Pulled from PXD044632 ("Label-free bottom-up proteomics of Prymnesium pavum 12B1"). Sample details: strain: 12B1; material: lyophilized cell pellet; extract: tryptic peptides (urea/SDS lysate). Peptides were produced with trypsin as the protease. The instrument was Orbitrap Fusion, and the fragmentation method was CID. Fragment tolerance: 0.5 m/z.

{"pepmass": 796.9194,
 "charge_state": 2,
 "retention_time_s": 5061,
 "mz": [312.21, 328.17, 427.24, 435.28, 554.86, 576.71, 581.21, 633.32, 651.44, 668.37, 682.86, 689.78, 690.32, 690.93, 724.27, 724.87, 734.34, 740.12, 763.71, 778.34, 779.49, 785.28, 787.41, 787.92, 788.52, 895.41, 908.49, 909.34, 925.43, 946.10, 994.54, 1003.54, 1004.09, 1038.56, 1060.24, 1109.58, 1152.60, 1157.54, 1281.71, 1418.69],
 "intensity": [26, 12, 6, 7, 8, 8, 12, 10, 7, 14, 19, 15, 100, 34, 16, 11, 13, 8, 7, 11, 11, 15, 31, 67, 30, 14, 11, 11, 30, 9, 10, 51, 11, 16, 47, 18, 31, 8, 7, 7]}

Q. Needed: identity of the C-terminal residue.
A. Arginine, symbol R.

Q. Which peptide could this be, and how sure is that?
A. LDVINLQEQLDHR - 99%

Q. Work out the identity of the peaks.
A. 312.21 y2, 328.17 b3, 427.24 y3, 576.71 y9++, 633.32 y10++, 668.37 y5 or b6, 682.86 y11++, 787.92 parent-H2O++, 908.49 b8-NH3, 925.43 y7, 1038.56 y8, 1152.60 y9, 1281.71 b11, 1418.69 b12

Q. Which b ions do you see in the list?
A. b3, b11 and b12.

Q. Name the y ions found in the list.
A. y2, y3, y7, y8, y9, y10 and y11.

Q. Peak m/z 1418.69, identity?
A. The ion observed at m/z 1418.69 is b12. It represents the first 12 residues (LDVINLQEQLDH), charge 1+.